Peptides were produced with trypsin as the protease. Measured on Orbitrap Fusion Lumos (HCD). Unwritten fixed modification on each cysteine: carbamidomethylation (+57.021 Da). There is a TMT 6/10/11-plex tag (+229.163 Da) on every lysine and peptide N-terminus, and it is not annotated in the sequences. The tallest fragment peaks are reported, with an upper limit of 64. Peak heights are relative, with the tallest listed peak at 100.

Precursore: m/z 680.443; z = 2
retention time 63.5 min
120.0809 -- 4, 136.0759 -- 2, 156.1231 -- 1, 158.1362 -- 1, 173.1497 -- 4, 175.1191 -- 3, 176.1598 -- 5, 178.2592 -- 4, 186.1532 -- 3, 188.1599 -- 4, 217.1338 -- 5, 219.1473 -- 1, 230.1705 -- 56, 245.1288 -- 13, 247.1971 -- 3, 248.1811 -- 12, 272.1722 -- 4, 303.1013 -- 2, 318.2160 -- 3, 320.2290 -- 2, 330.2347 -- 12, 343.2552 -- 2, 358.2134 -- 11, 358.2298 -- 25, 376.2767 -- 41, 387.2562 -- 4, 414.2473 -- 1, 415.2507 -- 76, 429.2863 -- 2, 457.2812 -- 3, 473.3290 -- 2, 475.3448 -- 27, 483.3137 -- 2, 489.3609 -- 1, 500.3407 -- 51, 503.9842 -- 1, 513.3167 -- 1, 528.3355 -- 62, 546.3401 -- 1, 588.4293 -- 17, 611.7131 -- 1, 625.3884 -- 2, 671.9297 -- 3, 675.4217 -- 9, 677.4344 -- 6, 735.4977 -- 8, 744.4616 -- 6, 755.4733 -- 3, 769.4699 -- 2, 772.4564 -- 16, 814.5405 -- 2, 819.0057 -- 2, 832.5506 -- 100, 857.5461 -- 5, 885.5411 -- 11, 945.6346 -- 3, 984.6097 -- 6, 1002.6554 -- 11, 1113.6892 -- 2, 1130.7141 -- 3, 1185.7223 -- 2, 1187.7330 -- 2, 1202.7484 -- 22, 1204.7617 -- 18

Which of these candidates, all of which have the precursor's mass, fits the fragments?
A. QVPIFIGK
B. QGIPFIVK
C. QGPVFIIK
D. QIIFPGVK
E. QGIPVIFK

The answer is B, QGIPFIVK. Matched ions (b and y): 4 for A, 14 for B, 8 for C, 6 for D and 11 for E.

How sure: near certain
Peak labels: F immonium 120.0809; internal PF-CO 217.1338; whole tag 230.1705; internal PF 245.1288; a1 330.2347; internal IPF 358.2134; b1 358.2298; y1 376.2767; a2 387.2562; b2 415.2507; internal PFIV 457.2812; y2 475.3448; a3 500.3407; b3 528.3355; y3 588.4293; b4 625.3884; prec-NH3 2+ 671.9297; y4 735.4977; a5 744.4616; b5 772.4564; y5 832.5506; a6 857.5461; b6 885.5411; y6 945.6346; b7 984.6097; y7 1002.6554